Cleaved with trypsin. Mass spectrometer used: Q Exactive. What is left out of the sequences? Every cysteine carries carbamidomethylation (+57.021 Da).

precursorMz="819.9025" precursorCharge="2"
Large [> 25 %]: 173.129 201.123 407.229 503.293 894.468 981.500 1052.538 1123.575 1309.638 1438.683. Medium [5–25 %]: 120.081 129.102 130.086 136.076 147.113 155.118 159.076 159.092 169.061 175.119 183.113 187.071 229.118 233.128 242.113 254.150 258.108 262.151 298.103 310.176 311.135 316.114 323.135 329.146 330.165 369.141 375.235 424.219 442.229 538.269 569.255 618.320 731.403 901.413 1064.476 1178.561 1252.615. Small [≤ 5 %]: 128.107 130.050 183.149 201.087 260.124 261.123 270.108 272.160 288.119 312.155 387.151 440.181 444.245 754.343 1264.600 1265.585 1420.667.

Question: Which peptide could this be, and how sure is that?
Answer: TVEGEAASYLDQISR (99%)

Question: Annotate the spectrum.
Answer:
* 136.08 = immonium Y
* 159.08 = int. AS
* 169.06 = int. EG-H2O
* 173.13 = a2
* 175.12 = y1
* 183.11 = b2-H2O
* 187.07 = int. EG
* 201.09 = int. EA
* 201.12 = b2
* 229.12 = int. VE
* 258.11 = int. GEA
* 262.15 = y2
* 298.10 = int. EGE-H2O
* 312.16 = b3-H2O
* 316.11 = int. EGE
* 329.15 = int. GEAA
* 330.17 = b3
* 375.24 = y3
* 387.15 = int. EGEA
* 503.29 = y4
* 569.26 = b6-H2O
* 618.32 = y5
* 731.40 = y6
* 894.47 = y7
* 981.50 = y8
* 1052.54 = y9
* 1123.58 = y10
* 1252.62 = y11
* 1309.64 = y12
* 1420.67 = y13-H2O
* 1438.68 = y13

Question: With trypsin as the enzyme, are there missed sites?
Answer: Zero.